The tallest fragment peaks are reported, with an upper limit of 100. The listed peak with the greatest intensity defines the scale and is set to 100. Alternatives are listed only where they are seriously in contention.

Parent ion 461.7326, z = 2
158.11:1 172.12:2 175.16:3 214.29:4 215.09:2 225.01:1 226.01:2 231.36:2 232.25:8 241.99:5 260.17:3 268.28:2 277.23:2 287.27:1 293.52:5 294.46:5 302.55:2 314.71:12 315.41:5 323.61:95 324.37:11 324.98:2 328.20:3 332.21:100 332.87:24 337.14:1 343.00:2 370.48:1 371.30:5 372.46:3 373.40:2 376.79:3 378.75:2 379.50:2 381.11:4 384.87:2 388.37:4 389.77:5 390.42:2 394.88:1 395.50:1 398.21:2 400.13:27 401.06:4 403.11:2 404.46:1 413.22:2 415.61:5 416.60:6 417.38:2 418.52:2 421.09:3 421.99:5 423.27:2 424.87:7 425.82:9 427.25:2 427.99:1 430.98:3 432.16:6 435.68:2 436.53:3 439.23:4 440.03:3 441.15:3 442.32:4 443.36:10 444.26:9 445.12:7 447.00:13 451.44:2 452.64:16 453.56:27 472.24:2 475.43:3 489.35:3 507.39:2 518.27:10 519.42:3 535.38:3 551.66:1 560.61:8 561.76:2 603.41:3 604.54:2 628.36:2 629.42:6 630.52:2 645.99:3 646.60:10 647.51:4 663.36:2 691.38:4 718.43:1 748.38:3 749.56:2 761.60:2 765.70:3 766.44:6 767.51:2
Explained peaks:
175.16: y1 +R
232.25: y2 +G
332.21: y5++ +QFR
260.17: b2 +(+57.02)-SD
691.38: b5 +QFR
748.38: b6 +G
241.99: b2-H2O
518.27: b4-NH3 or y4-NH3
452.64: p-H2O++
453.56: p-NH3++
749.56: b6 iso1
ID: (+57.02)-SDQFRGR
Estimated confidence: 75%
Measured neutral mass: 921.451 Da

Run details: The sample was prepared from Mus musculus. The sample: run type: fraction series; material: bone marrow-derived macrophage conditioned medium; medium: serum-free medium; time: 24 hours culture; extract: SDS-PAGE gel slices, in-gel trypsin digest. The peptides come from proteins digested with trypsin. Acquired on LTQ Orbitrap. Fragment tolerance: 0.5 m/z.